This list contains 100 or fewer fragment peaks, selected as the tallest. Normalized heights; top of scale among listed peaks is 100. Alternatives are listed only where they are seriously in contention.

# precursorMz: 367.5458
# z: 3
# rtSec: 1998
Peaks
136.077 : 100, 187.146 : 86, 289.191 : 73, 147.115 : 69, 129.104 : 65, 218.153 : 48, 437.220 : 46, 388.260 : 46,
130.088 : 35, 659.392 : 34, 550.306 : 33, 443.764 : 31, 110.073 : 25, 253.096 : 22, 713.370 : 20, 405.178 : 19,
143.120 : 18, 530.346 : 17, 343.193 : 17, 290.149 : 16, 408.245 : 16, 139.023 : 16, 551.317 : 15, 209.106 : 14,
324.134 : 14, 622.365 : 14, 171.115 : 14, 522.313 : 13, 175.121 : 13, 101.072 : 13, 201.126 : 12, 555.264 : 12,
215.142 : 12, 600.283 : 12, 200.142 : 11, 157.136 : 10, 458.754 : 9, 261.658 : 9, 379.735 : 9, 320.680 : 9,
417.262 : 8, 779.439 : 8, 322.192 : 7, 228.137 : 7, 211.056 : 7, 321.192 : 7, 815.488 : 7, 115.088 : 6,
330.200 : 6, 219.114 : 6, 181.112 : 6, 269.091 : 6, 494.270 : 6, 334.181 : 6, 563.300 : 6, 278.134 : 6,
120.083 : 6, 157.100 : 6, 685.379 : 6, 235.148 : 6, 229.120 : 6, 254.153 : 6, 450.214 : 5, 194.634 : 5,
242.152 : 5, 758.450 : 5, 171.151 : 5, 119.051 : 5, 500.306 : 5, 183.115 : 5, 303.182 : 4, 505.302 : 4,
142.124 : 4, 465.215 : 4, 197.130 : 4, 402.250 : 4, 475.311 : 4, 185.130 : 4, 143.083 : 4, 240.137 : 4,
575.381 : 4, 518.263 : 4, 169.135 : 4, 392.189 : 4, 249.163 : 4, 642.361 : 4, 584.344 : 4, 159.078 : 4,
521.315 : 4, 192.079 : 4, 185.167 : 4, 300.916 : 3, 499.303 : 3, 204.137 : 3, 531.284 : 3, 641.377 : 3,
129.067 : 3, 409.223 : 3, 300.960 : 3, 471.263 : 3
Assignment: LAHDLYVAAK
How sure: high, 99%
Lower-ranked matches: none found
Theoretical neutral mass: 1099.6026 Da
Mass error: +11.8 ppm
Matched intensity: 57%
Bond coverage: 9 of 9
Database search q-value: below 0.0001
Residues the ladder does not order: none
Peaks accounted for: [(147.115, "y1"), (218.153, "y2"), (289.191, "y3"), (388.260, "y4"), (194.634, "y4^2"), (779.439, "y7"), (458.754, "y8^2"), (494.270, "y9^2"), (185.130, "b2"), (322.192, "b3"), (437.220, "b4"), (219.114, "b4^2"), (550.306, "b5"), (713.370, "b6"), (129.104, "y1-H2O"), (130.088, "y1-NH3"), (200.142, "y2-H2O"), (201.126, "y2-NH3"), (157.136, "a2"), (409.223, "a4"), (522.313, "a5"), (685.379, "a6"), (115.088, "AA-CO internal"), (143.083, "AA internal"), (143.120, "VA-CO internal"), (171.115, "VA internal"), (181.112, "AH-CO internal"), (209.106, "AH internal"), (229.120, "DL internal"), (242.152, "VAA internal"), (253.096, "HD internal"), (324.134, "AHD internal"), (334.181, "YVA internal"), (392.189, "DLY internal"), (110.073, "immonium H"), (136.077, "immonium Y")]

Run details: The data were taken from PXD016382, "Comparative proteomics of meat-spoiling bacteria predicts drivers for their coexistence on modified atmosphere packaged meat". Experimental condition: material: bacterial cells; medium: meat simulation medium; time: exponential growth phase. Protease for the digest: trypsin. Instrument: Q Exactive HF-X (fragmentation by HCD).